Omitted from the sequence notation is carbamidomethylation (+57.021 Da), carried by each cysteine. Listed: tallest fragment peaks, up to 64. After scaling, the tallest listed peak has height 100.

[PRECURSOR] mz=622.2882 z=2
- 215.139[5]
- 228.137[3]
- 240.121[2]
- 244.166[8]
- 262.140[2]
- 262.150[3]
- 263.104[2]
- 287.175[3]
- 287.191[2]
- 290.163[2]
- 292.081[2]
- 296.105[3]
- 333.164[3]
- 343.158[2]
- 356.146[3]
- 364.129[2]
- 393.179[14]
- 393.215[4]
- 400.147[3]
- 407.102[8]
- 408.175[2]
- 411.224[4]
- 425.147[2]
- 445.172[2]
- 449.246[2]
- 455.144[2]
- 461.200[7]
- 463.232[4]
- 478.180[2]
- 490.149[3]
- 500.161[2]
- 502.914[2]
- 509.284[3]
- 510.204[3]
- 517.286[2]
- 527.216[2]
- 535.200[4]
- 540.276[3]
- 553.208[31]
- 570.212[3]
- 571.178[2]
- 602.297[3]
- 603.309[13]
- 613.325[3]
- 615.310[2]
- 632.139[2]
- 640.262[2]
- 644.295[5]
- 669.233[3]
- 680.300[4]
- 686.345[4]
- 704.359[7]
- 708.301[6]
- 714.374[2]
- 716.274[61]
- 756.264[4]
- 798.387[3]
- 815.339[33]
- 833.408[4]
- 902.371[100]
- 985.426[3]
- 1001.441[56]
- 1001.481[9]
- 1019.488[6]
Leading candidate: EIVSVYCMDK
Posterior probability: 99%
Competing matches: nothing close
Mods: only the fixed ones | Formula: C53H86N12O18S2 | Calculated monoisotopic mass: 1242.5624 Da | Error: -0.5 ppm | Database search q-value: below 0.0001 | Measured neutral mass: 1242.562 Da | Residues whose order the peaks leave open: E1-I2, D9-K10
Fragment matches: 262.14: y2; 393.18: y3; 553.21: y4; 716.27: y5; 815.34: y6; 408.18: y6^2; 902.37: y7; 1001.44: y8; 535.20: y4-H2O; 411.22: b4-H2O; 215.14: a2; 407.10: int CMD; 455.14: int YCM; 510.20: int SVYC

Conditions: Proteins were proteolysed with trypsin. The measurements were made on timsTOF Pro.